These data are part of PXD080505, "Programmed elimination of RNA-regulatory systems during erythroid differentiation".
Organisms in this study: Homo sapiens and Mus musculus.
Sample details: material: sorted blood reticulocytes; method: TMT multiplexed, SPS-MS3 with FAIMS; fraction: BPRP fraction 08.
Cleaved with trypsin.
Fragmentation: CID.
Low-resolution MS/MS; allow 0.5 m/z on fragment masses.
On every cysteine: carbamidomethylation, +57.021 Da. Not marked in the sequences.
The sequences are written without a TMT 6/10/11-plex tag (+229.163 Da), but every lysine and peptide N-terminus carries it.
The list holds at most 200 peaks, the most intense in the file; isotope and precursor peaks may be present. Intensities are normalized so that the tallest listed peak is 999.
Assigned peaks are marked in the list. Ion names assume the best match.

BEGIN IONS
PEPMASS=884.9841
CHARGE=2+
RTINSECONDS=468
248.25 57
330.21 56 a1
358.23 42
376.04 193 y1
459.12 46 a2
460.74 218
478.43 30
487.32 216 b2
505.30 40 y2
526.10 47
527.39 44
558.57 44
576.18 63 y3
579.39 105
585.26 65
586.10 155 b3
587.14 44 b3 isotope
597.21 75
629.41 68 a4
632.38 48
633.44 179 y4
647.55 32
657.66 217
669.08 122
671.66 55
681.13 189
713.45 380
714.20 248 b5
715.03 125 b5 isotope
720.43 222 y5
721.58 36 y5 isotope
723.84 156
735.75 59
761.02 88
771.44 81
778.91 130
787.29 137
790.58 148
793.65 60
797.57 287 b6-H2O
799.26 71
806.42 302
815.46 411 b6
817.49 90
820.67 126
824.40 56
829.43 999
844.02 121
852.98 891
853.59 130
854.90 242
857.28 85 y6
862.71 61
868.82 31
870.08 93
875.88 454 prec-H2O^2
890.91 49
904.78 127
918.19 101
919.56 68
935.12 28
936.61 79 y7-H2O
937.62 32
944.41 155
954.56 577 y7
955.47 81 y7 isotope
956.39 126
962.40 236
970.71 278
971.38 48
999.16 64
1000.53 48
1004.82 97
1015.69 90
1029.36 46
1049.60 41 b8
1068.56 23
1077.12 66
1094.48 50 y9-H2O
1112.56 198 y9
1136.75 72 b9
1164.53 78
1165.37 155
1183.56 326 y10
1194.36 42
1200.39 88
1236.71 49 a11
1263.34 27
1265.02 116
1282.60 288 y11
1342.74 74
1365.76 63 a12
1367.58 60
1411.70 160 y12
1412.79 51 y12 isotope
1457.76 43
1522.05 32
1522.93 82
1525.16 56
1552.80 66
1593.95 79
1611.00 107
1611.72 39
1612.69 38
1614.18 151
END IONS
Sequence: QEVAGTPHSGAEK (confidence 0.99)
Modifications: only the fixed ones
Monoisotopic mass: 1767.9521 Da
Observed mass: 1767.954 Da